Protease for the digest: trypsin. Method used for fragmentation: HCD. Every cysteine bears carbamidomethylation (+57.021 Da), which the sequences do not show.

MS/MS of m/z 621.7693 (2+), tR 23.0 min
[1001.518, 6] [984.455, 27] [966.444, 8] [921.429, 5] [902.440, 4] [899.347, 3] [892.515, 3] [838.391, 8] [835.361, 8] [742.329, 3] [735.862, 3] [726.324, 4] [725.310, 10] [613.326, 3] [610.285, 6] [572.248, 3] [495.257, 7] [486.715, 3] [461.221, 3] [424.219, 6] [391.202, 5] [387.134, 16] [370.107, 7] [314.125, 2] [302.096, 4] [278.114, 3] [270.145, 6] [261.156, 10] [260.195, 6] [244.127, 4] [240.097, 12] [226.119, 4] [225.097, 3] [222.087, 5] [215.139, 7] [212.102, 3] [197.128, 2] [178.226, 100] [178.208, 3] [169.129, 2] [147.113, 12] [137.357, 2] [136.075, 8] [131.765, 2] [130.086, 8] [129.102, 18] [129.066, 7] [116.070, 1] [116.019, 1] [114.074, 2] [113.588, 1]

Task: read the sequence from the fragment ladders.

Precursor neutral mass is 1241.524 Da (m/z 621.7693, charge state 2+).

For the y series, read from the C-terminus and start from water plus a proton (19.018):
y1 147.113: +128.095 = K
y2 261.156: +114.043 = N
y3 424.219: +163.063 = Y
y4 495.257: +71.038 = A
y5 610.285: +115.028 = D
y6 725.310: +115.025 = D
y7 838.391: +113.081 = L/I
End of the y ladder to MH+: 404.14 = an open gap

That gives (404.14 Da)LDDAYNK; these steps do not settle the rest. Any L could be I.

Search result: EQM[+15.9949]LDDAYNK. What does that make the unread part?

404.14: EQM[+15.9949], 404.137 by calculation
Calculated mass 1241.523 Da; observed 1241.524 Da.

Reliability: secure
Ions assigned:
  129.102 y1-H2O
  130.086 y1-NH3
  136.075 imm. Y
  147.113 y1
  240.097 b2-H2O
  244.127 y2-NH3
  261.156 y2
  302.096 int DDA
  387.134 b3-H2O
  424.219 y3
  495.257 y4
  610.285 y5
  725.310 y6
  838.391 y7
  921.429 y8-CH4SO